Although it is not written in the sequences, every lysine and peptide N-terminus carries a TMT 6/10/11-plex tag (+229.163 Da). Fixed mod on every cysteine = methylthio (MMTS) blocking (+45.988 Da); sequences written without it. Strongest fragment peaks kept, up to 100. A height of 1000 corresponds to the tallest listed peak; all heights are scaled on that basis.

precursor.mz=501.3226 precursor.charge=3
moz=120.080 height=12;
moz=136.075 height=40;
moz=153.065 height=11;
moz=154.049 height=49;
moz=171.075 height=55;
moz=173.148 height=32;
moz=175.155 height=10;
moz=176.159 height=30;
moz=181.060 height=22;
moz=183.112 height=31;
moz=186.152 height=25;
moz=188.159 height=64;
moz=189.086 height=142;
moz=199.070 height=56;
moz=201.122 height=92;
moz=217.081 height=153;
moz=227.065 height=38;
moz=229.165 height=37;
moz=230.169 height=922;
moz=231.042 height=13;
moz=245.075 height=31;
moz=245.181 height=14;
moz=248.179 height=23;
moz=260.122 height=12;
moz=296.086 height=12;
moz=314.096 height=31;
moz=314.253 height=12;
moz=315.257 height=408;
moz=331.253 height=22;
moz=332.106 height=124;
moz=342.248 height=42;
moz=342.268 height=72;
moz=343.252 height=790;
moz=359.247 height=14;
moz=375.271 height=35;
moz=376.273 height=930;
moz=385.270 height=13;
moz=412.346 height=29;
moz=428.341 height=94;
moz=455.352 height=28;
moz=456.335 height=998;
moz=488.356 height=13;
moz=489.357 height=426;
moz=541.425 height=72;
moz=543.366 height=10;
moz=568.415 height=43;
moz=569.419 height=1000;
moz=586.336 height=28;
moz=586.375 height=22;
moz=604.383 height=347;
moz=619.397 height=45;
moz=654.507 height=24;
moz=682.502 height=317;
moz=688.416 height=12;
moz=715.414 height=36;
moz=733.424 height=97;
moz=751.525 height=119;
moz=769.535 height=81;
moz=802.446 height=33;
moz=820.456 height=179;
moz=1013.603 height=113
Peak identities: 376.273: y1, 489.357: y2, 245.181: y2++, 604.383: y3, 733.424: y4, 820.456: y5, 343.252: b1, 456.335: b2, 569.419: b3, 682.502: b4, 769.535: b5, 1013.603: b7, 359.247: y1-NH3, 586.375: y3-H2O, 715.414: y4-H2O, 802.446: y5-H2O, 751.525: b5-H2O, 315.257: a1, 428.341: a2, 541.425: a3, 654.507: a4, 183.112: internal IS-H2O, 189.086: internal SE-CO, 199.070: internal SE-H2O, 201.122: internal IS, 217.081: internal SE, 227.065: internal ED-H2O, 245.075: internal ED, 314.096: internal SED-H2O, 332.106: internal SED, 230.169: tag ion
Candidate sequences:
  ILLISEDLK	very strong
Elemental formula: C64[13C]8H126N12[15N]2O19
Calculated monoisotopic mass: 1500.9533 Da
Bonds covered: 8 of 8
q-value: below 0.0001
Observed mass: 1500.946 Da

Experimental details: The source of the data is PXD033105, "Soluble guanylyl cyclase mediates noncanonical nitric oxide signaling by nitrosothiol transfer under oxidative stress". The study covers Mus musculus and Rattus norvegicus. Peptides were generated by digestion with trypsin. The spectra were recorded on Q Exactive HF.